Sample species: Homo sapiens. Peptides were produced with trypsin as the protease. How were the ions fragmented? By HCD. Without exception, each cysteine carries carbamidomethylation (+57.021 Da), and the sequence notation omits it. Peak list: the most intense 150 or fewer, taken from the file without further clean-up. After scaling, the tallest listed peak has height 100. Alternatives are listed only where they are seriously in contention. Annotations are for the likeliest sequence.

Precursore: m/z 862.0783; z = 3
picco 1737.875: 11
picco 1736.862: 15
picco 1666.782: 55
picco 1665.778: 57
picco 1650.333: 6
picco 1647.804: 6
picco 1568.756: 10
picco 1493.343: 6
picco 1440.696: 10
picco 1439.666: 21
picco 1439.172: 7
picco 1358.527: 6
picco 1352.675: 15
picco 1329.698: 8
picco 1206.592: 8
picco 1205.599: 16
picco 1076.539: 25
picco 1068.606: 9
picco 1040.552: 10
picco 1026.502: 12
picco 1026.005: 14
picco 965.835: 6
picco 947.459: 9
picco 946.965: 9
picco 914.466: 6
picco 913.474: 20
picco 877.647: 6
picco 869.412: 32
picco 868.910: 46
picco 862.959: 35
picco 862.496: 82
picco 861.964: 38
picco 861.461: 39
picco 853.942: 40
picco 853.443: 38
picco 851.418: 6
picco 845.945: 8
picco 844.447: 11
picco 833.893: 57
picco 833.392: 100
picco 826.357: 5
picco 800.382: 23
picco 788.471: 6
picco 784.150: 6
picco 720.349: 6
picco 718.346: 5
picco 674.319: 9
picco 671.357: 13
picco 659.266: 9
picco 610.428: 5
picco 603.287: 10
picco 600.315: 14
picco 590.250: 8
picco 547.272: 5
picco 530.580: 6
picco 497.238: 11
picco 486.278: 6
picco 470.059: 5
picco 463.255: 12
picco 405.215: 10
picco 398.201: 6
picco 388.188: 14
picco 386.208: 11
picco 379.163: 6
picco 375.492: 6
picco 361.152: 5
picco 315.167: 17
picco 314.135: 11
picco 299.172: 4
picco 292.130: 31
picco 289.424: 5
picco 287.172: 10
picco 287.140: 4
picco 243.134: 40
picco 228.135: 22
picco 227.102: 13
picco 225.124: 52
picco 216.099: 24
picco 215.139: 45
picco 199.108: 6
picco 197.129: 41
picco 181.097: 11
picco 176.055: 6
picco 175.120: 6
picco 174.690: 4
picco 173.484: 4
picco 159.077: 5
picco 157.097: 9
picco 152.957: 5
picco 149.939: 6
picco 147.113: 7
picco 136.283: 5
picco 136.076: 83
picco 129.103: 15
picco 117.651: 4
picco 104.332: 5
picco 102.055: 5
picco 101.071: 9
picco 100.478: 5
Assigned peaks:
y1+	147.113
y5+	463.255
y6+	600.315
y7+	671.357
y8+	800.382
y9+	913.474
y10+	1076.539
y11+	1205.599
y11++	603.287
y12+	1352.675
y13+	1439.666
y13++	720.349
y14+	1568.756
y15+	1665.778
y15++	833.392
y16++	868.910
y18++	946.965
y20++	1026.005
b2+	243.134
y1-H2O+	129.103
y3-H2O+	287.172
b2-H2O+	225.124
b3-H2O+	388.188
b6-H2O+	674.319
a1+	102.055
a2+	215.139
int. GV	157.097
int. SA	159.077
int. PE-CO	199.108
int. QS	216.099
int. PE	227.102
int. AGV	228.135
int. YQ	292.130
int. AGVA	299.172
int. PES	314.135
int. SAGV	315.167
int. YQS-H2O	361.152
int. YQS	379.163
int. LYQ	405.215
int. PESFE	590.250
imm(Q)	101.071
imm(Y)	136.076
y15++ M+1	833.893
y16++ M+1	869.412
y18++ M+1	947.459
y20++ M+1	1026.502
y11+ M+1	1206.592
y15+ M+1	1666.782
Peptide call: [+42.0106]-SLYQSAGVAPESFEYIEAHGTGTK
How sure: 0.99
Lower-ranked matches: none
Modified residues: acetylation on the N-terminus
Molecular formula: C115H170N28O40
Theoretical neutral mass: 2583.2129 Da
Precursor error: +0.1 ppm
Share of listed intensity explained: 63%
Cleavages seen: 16 of 23
Protein: Fatty acid synthase (FASN, P49327)
Position in protein: 275-298
Precursor neutral mass: 2583.213 Da